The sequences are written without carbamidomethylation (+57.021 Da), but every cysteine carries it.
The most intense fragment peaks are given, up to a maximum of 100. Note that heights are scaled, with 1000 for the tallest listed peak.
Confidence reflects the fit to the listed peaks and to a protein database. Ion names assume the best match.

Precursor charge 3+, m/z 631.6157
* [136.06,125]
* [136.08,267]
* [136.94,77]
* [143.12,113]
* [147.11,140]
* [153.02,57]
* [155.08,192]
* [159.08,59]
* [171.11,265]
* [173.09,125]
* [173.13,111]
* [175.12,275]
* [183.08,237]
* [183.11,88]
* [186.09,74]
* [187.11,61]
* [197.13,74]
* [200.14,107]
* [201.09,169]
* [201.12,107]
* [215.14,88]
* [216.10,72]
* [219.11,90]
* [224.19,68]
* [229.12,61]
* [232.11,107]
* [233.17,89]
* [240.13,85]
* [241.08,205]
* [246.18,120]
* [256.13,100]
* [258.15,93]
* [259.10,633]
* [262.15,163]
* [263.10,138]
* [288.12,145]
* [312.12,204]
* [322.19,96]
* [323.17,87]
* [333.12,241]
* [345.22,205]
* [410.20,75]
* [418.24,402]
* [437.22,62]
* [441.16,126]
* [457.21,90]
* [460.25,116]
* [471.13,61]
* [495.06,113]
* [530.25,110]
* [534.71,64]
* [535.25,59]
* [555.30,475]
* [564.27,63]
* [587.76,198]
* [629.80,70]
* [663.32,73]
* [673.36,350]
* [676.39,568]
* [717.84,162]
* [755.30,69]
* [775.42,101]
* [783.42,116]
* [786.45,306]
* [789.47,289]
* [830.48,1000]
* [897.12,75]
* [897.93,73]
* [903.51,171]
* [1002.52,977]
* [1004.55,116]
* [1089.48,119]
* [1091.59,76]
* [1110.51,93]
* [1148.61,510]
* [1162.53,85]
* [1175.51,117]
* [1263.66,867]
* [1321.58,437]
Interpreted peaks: 175.12 [y1 +R] | 262.15 [y2 +S] | 418.24 [y4 +GV] | 555.30 [y5 +H] | 783.42 [y7 +EV] | 530.25 [y9 2+ +EM(ox)] | 587.76 [y10 2+ +D] | 1321.58 [y11 +F] | 717.84 [y12 2+ +I] | 201.09 [b2 +EA] | 457.21 [y8-NH3 2+] | 1110.51 [y10-CH4SO] | 183.08 [b2-H2O] | 312.12 [b3-H2O] | 441.16 [b4-H2O] | 173.09 [a2]
Proposed peptide: EAEEIFDEM(ox)EVHGVSR
Est. probability: 99%
Mods: oxidation on M9
Molecular formula: C79H121N21O31S
Calculated mass: 1891.8258 Da
Precursor error: -0.3 ppm
Matched intensity: 23%
Bonds covered: 10 of 15

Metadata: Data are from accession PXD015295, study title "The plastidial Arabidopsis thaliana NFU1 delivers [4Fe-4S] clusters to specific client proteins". The sample was sourced from Arabidopsis thaliana. The digestion used trypsin. The peptides were measured on Q Exactive. Peaks come from MaxQuant's processed lists, in which most multiply charged fragments are given as 1+.